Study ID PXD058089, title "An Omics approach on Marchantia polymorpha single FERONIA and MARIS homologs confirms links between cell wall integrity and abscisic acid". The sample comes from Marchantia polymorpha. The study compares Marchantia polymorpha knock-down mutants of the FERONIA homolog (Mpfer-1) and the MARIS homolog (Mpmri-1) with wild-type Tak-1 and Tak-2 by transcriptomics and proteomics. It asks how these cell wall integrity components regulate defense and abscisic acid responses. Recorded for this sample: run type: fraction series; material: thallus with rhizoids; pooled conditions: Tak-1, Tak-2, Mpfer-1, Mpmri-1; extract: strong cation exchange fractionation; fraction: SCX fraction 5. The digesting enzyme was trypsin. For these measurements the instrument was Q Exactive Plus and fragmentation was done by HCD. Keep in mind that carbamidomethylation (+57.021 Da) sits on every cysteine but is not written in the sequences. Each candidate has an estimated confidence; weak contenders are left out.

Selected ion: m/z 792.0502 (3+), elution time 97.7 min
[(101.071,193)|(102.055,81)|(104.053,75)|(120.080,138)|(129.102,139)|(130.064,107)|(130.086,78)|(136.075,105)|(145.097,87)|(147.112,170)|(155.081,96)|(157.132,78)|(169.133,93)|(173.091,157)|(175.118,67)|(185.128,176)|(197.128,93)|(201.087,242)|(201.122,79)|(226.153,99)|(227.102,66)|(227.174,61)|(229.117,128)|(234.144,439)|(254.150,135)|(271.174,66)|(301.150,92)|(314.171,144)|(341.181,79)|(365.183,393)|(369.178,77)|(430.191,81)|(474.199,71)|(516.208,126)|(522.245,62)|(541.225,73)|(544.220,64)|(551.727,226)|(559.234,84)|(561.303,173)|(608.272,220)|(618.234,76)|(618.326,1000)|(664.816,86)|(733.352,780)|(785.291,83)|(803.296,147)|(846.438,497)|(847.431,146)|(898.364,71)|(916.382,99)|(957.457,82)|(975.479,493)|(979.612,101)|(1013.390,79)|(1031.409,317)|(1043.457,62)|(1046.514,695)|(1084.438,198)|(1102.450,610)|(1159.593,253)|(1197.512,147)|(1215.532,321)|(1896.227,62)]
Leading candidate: TAQEEEDLDALLAELDGPVMSK
Confidence in the match: 99%
Modifications: none; Formula: C100H164N24O40S; Mass error: +1.3 ppm; Matched intensity: 81%; Backbone bonds with an ion: 18 of 21; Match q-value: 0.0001; Order taken from the database: T1-A2, E6-D7, P18-V19
Annotated peaks: 618.326 [y6]; 733.352 [y7]; 1046.514 [y10]; 1102.450 [b10]; 846.438 [y8]; 975.479 [y9]; 234.144 [y2]; 365.183 [y3]; 1215.532 [b11]; 1031.409 [b9]; 1159.593 [y11]; 201.087 [internal AE]; 1084.438 [b10-H2O]; 101.071 [imm. Q]; 185.128 [internal AL]; 561.303 [y5]; 147.112 [y1]; 173.091 [b2]; 803.296 [b7]; 1197.512 [b11-H2O]; 314.171 [internal LAE]; 129.102 [y1-H2O]; 254.150 [internal GPV]; 229.117 [internal DL]; 916.382 [b8]; 155.081 [b2-H2O]; 197.128 [internal PV]; 169.133 [internal PV-CO]; 301.150 [b3]; 145.097 [a2]; 559.234 [b5]; 785.291 [b7-H2O]; 957.457 [y9-H2O]; 430.191 [b4]; 102.055 [imm. E]; 201.122 [internal DL-CO]; 157.132 [internal AL-CO]; 130.086 [y1-NH3]; 369.178 [internal DGPV]; 104.053 [imm. M]; 541.225 [b5-H2O]; 227.174 [internal LL]